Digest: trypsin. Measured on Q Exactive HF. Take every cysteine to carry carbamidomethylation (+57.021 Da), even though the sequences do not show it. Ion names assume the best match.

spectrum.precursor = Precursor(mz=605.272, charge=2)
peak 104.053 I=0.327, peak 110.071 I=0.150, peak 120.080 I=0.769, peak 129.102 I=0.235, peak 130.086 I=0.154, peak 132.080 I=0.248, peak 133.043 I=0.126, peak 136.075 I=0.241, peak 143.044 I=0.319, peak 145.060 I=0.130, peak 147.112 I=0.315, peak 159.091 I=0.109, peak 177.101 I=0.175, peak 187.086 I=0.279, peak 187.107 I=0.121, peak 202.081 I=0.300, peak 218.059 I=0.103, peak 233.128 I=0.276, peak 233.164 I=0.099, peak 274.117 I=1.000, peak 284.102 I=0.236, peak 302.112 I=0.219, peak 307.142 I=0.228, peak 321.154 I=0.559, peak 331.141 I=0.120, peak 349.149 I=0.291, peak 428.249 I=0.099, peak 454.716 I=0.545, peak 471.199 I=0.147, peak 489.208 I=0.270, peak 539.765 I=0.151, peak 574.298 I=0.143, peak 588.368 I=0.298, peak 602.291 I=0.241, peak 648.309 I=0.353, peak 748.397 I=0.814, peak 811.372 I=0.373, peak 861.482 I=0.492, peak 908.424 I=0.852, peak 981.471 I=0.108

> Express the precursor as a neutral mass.
M = (m/z − 1.00728) × 2 = 1208.529 Da.

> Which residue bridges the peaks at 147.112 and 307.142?
Gap of 160.030 observed, consistent with residue mass 160.031 for cysteine (C) with carbamidomethylation.

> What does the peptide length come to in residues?
Its length is 9 residues.

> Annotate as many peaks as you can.
- y1+, 147.112
- y2+, 307.142
- y5+, 648.309
- y6+, 811.372
- y7+, 908.424
- y7++, 454.716
- b2+, 302.112
- y1-H2O+, 129.102
- y1-NH3+, 130.086
- b2-H2O+, 284.102
- a2+, 274.117
- int(PYNN), 489.208
- int(PYNNL), 602.291
- immonium C(cam), 133.043
- immonium Y, 136.075
- immonium W, 159.091

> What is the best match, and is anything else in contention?
DWPYNNLCK
Conf.: 99%

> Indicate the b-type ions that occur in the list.
b2.

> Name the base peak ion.
You are looking at a2+ at m/z 274.117, which corresponds to the first 2 residues (DW), charge 1+, minus CO.

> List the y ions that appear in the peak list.
y1, y2, y5, y6 and y7.

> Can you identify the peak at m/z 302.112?
m/z 302.112: b2+, the first 2 residues (DW), charge 1+.